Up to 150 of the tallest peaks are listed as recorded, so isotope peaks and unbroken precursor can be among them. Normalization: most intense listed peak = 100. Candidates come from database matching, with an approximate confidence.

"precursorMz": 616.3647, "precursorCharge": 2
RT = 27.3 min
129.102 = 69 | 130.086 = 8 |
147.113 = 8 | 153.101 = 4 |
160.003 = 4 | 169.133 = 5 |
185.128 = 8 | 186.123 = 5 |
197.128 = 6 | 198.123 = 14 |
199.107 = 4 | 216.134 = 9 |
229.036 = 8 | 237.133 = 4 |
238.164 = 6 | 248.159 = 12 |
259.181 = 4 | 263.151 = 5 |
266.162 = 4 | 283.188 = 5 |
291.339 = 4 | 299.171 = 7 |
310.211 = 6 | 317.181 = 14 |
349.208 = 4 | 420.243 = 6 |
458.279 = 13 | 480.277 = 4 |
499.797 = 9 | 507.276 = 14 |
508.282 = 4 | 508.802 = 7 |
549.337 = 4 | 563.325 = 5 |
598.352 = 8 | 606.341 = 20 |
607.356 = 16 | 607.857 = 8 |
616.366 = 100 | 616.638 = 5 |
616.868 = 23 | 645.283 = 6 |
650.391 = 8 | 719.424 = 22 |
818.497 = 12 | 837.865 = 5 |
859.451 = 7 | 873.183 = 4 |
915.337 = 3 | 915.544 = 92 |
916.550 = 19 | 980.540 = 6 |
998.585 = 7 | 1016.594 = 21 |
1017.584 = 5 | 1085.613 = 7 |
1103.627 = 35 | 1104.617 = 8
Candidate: KSTPVIVSATTK
Chance of being right: 0.99
Modifications: none | Formula: C54H98N14O18 | Calculated mass: 1230.7184 Da | Error: -2.8 ppm | Bonds covered: 11 of 11 | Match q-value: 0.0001 | Protein match: A-kinase anchor protein 12 (AKAP12, Q02952) | Observed mass: 1230.715 Da
Assignments:
* 147.113 = y1
* 248.159 = y2
* 349.208 = y3
* 420.243 = y4
* 507.276 = y5
* 606.341 = y6
* 719.424 = y7
* 818.497 = y8
* 915.544 = y9
* 458.279 = y9^2+
* 1016.594 = y10
* 508.802 = y10^2+
* 1103.627 = y11
* 216.134 = b2
* 317.181 = b3
* 1085.613 = b11
* 129.102 = y1-H2O
* 130.086 = y1-NH3
* 998.585 = y10-H2O
* 499.797 = y10-H2O^2+
* 198.123 = b2-H2O
* 199.107 = b2-NH3
* 299.171 = b3-H2O
* 607.356 = prec-H2O^2+
* 616.366 = prec^2+
* 169.133 = internal PV-CO
* 197.128 = internal PV
* 310.211 = internal PVI
* 508.282 = y5 isotope
* 607.857 = prec-H2O^2+ isotope
* 616.868 = prec^2+ isotope
* 916.550 = y9 isotope

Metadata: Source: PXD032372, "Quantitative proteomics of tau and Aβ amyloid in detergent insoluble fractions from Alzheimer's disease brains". This one is from Homo sapiens. The sample: material: frontal cortex; clinical group: Alzheimer's disease. Proteins were subjected to digestion with Lys-N. The fragmentation method was HCD, and the measurements were made on Orbitrap Eclipse.